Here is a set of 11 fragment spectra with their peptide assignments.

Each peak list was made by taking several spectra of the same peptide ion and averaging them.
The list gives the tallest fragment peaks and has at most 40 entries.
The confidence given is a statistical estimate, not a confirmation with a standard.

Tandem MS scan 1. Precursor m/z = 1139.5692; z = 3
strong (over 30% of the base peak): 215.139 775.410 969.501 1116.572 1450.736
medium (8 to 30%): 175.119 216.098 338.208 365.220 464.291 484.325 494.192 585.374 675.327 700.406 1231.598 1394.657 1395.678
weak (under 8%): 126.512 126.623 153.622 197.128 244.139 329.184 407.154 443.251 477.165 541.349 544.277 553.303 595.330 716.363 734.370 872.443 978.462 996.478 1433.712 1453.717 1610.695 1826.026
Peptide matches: {"E[Glu->pyro-Glu]ELLELVEMEVRELLSQYDFPGDDTPIVR": "90%"}
Peak assignments: y1 at 175.119 | int(SQ) at 216.098 | int(LSQ) at 329.184 | int(QYD) at 407.154 | int(ELLS) at 443.251 | y4 at 484.325 | int(SQYD) at 494.192 | y5 at 585.374 | y6 at 700.406 | y8 at 872.443 | y9 at 969.501 | y10 at 1116.572 | y11 at 1231.598 | y12 at 1394.657 | y12 isotope at 1395.678

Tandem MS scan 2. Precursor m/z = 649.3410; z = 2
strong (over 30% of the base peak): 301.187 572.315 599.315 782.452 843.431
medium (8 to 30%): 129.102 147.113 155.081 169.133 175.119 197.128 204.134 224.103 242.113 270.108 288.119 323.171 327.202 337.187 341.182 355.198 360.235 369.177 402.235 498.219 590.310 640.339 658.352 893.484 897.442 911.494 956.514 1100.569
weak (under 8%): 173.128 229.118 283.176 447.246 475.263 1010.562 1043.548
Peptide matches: {"EGTVEPLPN[Deamidated]GKR": "99%"}
From protein: Ferrichrome outer membrane transporter/phage receptor (fhuA, P06971)
Peak assignments: y1 at 175.119 | b3-H2O at 270.108 | b3 at 288.119 | y3 at 360.235 | b4-H2O at 369.177 | y8-H2O²⁺ at 447.246 | y4 at 475.263 | b5-H2O at 498.219 | y5 at 572.315 | precursor-H2O²⁺ at 640.339 | y7 at 782.452 | y8-H2O at 893.484 | y8 at 911.494 | y9 at 1010.562

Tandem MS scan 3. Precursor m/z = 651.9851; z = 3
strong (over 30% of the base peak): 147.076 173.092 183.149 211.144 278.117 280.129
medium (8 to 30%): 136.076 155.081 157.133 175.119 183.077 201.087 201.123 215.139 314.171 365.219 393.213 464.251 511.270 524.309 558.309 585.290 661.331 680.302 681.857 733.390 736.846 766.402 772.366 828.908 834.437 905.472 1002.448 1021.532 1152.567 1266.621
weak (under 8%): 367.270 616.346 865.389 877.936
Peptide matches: {"EAPLAIELDHDKVMNMQ": "99%"}
From protein: Large ribosomal subunit protein bL25 (rplY, P68919)
Peak assignments: y1 at 147.076 | a2 at 173.092 | b2-H2O at 183.077 | int(PL-CO) at 183.149 | b2 at 201.087 | int(PL) at 211.144 | y2 at 278.117 | b3-H2O at 280.129 | int(AIE) at 314.171 | b4-H2O at 393.213 | b5-H2O at 464.251 | int(PLAIE) at 524.309 | y15³⁺ at 585.290 | y11²⁺ at 680.302 | y12²⁺ at 736.846 | y13²⁺ at 772.366 | y14²⁺ at 828.908 | y7 at 865.389 | y8 at 1002.448

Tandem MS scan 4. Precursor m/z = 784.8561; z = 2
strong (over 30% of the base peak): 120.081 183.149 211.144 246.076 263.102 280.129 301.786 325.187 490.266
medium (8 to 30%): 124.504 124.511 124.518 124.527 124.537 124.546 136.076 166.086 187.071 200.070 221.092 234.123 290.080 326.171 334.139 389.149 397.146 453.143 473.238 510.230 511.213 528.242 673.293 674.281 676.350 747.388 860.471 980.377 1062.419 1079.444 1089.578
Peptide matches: {"EGNNLYC[Carbamidomethyl]EVPINF": "99%"}
From protein: Chaperone protein DnaJ (dnaJ, P08622)
Peak assignments: imm. F at 120.081 | imm. Y at 136.076 | y1 at 166.086 | int(PI-CO) at 183.149 | b2 at 187.071 | int(PI) at 211.144 | y2-NH3 at 263.102 | y2 at 280.129 | int(C[Carbamidomethyl]E) at 290.080 | int(PIN) at 325.187 | int(EVP) at 326.171 | int(C[Carbamidomethyl]EV) at 389.149 | b4-H2O at 397.146 | int(YC[Carbamidomethyl]E) at 453.143 | y4-NH3 at 473.238 | y4 at 490.266 | b5-H2O at 510.230 | b5-NH3 at 511.213 | b5 at 528.242 | b6-H2O at 673.293 | b6-NH3 at 674.281 | b8 at 980.377 | b9-NH3 at 1062.419 | b9 at 1079.444

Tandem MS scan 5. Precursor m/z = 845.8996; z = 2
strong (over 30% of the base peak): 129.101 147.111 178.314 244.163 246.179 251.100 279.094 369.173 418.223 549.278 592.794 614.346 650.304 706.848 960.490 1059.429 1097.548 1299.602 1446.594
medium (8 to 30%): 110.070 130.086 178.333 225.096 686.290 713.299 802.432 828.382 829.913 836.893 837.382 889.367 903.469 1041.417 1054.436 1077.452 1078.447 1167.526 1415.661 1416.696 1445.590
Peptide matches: {"DYLN[Deamidated]SHGTSTPVGDVK": "99%"}
From protein: 3-oxoacyl-[acyl-carrier-protein] synthase 1 (fabB, P0A953)
Peak assignments: imm. H at 110.070 | y1-H2O at 129.101 | y1-NH3 at 130.086 | y1 at 147.111 | int(SH) at 225.096 | y2 at 246.179 | a2 at 251.100 | b2 at 279.094 | int(PVGD) at 369.173 | y4 at 418.223 | y11²⁺ at 549.278 | y12²⁺ at 592.794 | y6 at 614.346 | y13²⁺ at 650.304 | y14²⁺ at 706.848 | y8 at 802.432 | precursor-H2O²⁺ at 836.893 | precursor-NH3²⁺ at 837.382 | b8 at 889.367 | y9 at 903.469 | y10 at 960.490 | b10-H2O at 1059.429 | y11 at 1097.548 | y13 at 1299.602 | b14 at 1445.590 | b14 isotope at 1446.594

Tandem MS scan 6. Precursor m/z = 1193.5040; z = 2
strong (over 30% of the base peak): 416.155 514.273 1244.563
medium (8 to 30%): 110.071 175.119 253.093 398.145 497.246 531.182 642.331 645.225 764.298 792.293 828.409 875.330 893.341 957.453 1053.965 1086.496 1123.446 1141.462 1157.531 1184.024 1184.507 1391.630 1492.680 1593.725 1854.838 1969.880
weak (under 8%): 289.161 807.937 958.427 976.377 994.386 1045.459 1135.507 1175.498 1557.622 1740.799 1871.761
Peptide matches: {"DYHDN[Deamidated]FTTFSAEEWQPQNR": "99%"}
From protein: Uncharacterized sulfatase YdeN (ydeN, P77318)
Peak assignments: imm. H at 110.071 | y1 at 175.119 | int(HD) at 253.093 | y2 at 289.161 | b3-H2O at 398.145 | b3 at 416.155 | y4-NH3 at 497.246 | y4 at 514.273 | b4 at 531.182 | y5 at 642.331 | y6 at 828.409 | y7 at 957.453 | y17-H2O²⁺ at 1045.459 | y8 at 1086.496 | y9 at 1157.531 | precursor-H2O²⁺ at 1184.507 | y10 at 1244.563 | y11 at 1391.630 | y12 at 1492.680 | y13 at 1593.725 | y14 at 1740.799

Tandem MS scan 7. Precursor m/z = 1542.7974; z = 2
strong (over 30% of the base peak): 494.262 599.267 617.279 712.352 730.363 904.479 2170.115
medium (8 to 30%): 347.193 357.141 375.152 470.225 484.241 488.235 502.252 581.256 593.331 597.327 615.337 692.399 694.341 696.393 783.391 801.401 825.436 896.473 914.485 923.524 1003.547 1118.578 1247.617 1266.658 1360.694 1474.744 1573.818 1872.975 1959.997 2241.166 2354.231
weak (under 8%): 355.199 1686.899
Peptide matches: {"DTGTIEIIAPLSGEIVN[Deamidated]IEDVPDVVFAEK": "99%"}
From protein: PTS system glucose-specific EIIA component (crr, P69783)
Peak assignments: y3 at 347.193 | int(PLSG) at 355.199 | b4-H2O at 357.141 | b4 at 375.152 | b5-H2O at 470.225 | int(PLSGE) at 484.241 | b5 at 488.235 | y4 at 494.262 | y5 at 593.331 | int(PLSGEI) at 597.327 | b6-H2O at 599.267 | b6 at 617.279 | y6 at 692.399 | b7-H2O at 712.352 | b7 at 730.363 | b8-H2O at 825.436 | b9-H2O at 896.473 | y8 at 904.479 | b9 at 914.485 | y9 at 1003.547 | y10 at 1118.578 | y11 at 1247.617 | y12 at 1360.694

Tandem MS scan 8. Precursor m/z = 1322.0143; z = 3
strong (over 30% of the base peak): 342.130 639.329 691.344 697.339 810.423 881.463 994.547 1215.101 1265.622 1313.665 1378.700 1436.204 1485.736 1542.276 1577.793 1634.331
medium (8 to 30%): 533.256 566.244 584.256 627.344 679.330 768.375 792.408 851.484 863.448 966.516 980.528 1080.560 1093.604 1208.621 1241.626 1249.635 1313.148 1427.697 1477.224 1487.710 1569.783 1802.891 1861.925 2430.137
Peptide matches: {"ELPDELLALVDIITPNETEAEKLTGIRVENDEDAAK": "90%"}
From protein: Ribokinase (rbsK, P0A9J6)
Peak assignments: int(PDE) at 342.130 | y5 at 533.256 | b5-H2O at 566.244 | b5 at 584.256 | int(PDELLA) at 639.329 | b6-H2O at 679.330 | b6 at 697.339 | b7-H2O at 792.408 | b7 at 810.423 | b8-H2O at 863.448 | b8 at 881.463 | b9 at 994.547 | b10 at 1093.604 | b11 at 1208.621 | y22²⁺ at 1215.101 | y11-H2O at 1241.626 | y23²⁺ at 1265.622 | y24-H2O²⁺ at 1313.148 | y24-NH3²⁺ at 1313.665 | y25²⁺ at 1378.700 | y26-NH3²⁺ at 1427.697 | y26²⁺ at 1436.204 | y27-NH3²⁺ at 1477.224 | y27²⁺ at 1485.736 | y28²⁺ at 1542.276 | y29²⁺ at 1577.793 | y30²⁺ at 1634.331

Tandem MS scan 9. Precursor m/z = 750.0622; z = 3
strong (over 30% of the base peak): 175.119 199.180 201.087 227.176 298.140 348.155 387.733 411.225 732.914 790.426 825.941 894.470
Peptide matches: {"EAFIHADYTLVVDTALTGRR": "90%"}
From protein: Putative NAD(P)-binding protein YraR (yraR, P45469)
Peak assignments: y1 at 175.119 | b2 at 201.087 | b3 at 348.155 | y7²⁺ at 387.733 | y13²⁺ at 732.914 | y14²⁺ at 790.426 | y15²⁺ at 825.941 | y16²⁺ at 894.470

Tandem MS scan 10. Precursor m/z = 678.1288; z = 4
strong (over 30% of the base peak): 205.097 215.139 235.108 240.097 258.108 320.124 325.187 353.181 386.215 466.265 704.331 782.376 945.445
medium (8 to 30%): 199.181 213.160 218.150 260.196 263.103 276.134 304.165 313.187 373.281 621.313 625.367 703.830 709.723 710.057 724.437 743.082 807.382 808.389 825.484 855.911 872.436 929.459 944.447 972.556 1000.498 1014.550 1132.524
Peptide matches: {"EQLLVVNLSGRGDKDIFTVHDILK": "90%"}
From protein: Tryptophan synthase beta chain (trpB, P0A879)
Peak assignments: b2-H2O at 240.097 | b2 at 258.108 | y2 at 260.196 | y5²⁺ at 313.187 | b3-H2O at 353.181 | y3 at 373.281 | b4-H2O at 466.265 | y5 at 625.367 | y19³⁺ at 709.723 | y19³⁺ isotope at 710.057 | y6 at 724.437 | y7 at 825.484 | y8 at 972.556 | y18²⁺ at 1014.550

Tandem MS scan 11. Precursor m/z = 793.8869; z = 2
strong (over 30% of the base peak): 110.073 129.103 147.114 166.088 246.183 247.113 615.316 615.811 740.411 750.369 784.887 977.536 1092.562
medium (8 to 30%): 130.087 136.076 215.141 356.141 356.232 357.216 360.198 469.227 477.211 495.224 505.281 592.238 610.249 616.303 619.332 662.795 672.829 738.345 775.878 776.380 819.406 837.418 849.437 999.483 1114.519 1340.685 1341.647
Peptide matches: {"ELDHDKVMNMQVK": "99%"}
Peak assignments: imm. H at 110.073 | y1-H2O at 129.103 | y1-NH3 at 130.087 | y1 at 147.114 | a2 at 215.141 | y2 at 246.183 | y3-H2O at 356.232 | y3-NH3 at 357.216 | b4-H2O at 477.211 | b4 at 495.224 | y4 at 505.281 | b5-H2O at 592.238 | b5 at 610.249 | y10²⁺ at 615.316 | y10²⁺ isotope at 615.811 | y10²⁺ 2nd isotope at 616.303 | y5 at 619.332 | b11-NH3²⁺ at 662.795 | y11²⁺ at 672.829 | b6 at 738.345 | y6 at 750.369 | precursor-H2O²⁺ at 784.887 | b7-H2O at 819.406 | b7 at 837.418 | y7 at 849.437 | y8 at 977.536 | y9 at 1092.562

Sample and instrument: Source organism: Escherichia coli. Fragmentation mode: HCD.